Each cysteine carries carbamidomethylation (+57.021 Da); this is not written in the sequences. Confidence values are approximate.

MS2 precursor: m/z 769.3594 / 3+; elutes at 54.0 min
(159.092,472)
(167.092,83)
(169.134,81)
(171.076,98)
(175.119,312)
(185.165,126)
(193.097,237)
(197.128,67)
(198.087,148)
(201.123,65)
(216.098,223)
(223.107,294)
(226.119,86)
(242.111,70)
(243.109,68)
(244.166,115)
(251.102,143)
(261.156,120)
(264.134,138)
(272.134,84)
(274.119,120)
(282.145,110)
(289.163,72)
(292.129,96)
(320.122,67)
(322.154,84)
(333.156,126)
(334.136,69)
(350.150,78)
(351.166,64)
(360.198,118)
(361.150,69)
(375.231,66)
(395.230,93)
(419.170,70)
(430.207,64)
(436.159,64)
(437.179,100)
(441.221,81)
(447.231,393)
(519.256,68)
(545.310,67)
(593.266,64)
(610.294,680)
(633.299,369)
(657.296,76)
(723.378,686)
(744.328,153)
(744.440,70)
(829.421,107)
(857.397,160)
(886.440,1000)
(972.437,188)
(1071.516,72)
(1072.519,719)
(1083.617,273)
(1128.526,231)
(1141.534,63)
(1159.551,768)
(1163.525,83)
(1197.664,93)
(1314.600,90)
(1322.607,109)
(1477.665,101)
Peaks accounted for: [(175.119, "y1"), (441.221, "y3"), (657.296, "y5"), (744.328, "y6"), (857.397, "y7"), (972.437, "y8"), (1071.516, "y9"), (1128.526, "y10"), (1314.600, "y11"), (1477.665, "y12"), (633.299, "b4"), (829.421, "b6"), (159.092, "immonium W")]
Potential peptides:
- K[Glutaryl]FENPVYWGVDLSSEHER | fairly high
Elemental formula: C104H148N26O34
Calculated mass: 2305.0651 Da
Backbone bonds with an ion: 11 of 17
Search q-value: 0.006
Protein match: Asparagine--tRNA ligase (asnS, P58694)
Protein positions: 326-343
Observed mass: 2305.056 Da

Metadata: Biological source: Escherichia coli. The sample was digested using trypsin. Run on Q Exactive, fragmented with HCD.